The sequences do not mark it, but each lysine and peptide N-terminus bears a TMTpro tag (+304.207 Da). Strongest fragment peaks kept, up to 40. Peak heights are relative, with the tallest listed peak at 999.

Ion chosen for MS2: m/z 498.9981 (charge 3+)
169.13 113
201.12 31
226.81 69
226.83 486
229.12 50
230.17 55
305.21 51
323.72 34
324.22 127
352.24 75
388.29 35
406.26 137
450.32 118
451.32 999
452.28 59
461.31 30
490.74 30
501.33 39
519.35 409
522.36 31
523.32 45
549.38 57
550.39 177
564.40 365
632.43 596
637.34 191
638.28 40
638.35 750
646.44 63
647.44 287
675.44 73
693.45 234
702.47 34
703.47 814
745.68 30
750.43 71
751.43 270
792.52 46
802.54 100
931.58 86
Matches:
  TLLAVEIK	99%
Formula: C57[13C]14H125N11[15N]4O18
Matched intensity: 55%
Bonds covered: 7 of 7
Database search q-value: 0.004
Neutral mass: 1493.972 Da
Residues whose order the peaks leave open: none
Annotation:
- y1, 451.32
- y2, 564.40
- y3, 693.45
- y4, 792.52
- b1, 406.26
- b2, 519.35
- b3, 632.43
- b4, 703.47
- b5, 802.54
- b6, 931.58
- y3-H2O, 675.44
- b2-H2O, 501.33
- int. VE-CO, 201.12
- int. VE, 229.12
- tag ion, 305.21

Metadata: Protein digestion was performed with trypsin. The measurements were made on Orbitrap Fusion Lumos.